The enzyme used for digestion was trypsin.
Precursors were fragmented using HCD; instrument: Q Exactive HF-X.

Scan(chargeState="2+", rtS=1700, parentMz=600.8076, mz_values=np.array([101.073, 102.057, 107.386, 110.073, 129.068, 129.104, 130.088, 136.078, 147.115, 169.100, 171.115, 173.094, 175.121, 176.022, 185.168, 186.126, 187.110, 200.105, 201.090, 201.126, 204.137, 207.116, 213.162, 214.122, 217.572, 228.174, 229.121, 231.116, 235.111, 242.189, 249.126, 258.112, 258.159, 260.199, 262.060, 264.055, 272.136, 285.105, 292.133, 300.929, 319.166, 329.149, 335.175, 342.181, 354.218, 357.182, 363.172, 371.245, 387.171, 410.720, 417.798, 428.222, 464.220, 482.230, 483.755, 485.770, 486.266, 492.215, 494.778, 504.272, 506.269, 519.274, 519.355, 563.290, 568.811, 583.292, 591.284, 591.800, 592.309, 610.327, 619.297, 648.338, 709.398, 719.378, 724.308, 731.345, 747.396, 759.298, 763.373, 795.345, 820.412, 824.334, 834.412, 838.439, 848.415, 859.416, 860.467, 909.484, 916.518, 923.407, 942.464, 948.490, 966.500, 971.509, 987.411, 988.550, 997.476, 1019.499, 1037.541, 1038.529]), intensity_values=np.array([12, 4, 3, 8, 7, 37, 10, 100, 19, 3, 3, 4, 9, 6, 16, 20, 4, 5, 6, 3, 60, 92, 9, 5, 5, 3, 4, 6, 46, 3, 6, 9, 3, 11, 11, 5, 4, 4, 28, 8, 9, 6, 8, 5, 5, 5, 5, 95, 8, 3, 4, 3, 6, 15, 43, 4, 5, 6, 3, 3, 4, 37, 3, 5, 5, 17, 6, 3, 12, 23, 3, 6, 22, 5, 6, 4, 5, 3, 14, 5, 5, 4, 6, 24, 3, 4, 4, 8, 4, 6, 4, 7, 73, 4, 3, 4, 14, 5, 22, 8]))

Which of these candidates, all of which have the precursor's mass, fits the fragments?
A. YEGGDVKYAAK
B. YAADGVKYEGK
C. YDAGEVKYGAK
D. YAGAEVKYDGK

D (YAGAEVKYDGK).

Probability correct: 99%
Assignments:
| m/z | ion |
|---|---|
| 101.07 | int AG-CO |
| 102.06 | immonium E |
| 129.07 | int AG |
| 129.10 | y1-H2O |
| 130.09 | y1-NH3 |
| 136.08 | immonium Y |
| 147.12 | y1 |
| 173.09 | int AE-CO |
| 186.13 | y2-H2O |
| 187.11 | y2-NH3 |
| 200.11 | int AGA |
| 201.09 | int AE |
| 201.13 | int EV-CO |
| 204.14 | y2 |
| 207.12 | a2 |
| 228.17 | int VK |
| 229.12 | int EV |
| 235.11 | b2 |
| 258.11 | int GAE |
| 292.13 | b3 |
| 319.17 | y3 |
| 329.15 | int AGAE |
| 335.18 | a4 |
| 357.18 | int GAEV |
| 363.17 | b4 |
| 410.72 | y7-H2O++ |
| 464.22 | y4-H2O |
| 482.23 | y4 |
| 483.76 | y9++ |
| 492.22 | b5 |
| 506.27 | int VKYD |
| 519.27 | y10++ |
| 563.29 | a6 |
| 591.28 | b6 |
| 591.80 | prec-H2O++ |
| 610.33 | y5 |
| 709.40 | y6 |
| 719.38 | b7 |
| 838.44 | y7 |
| 909.48 | y8 |
| 948.49 | y9-H2O |
| 966.50 | y9 |
| 997.48 | b9 |
| 1037.54 | y10 |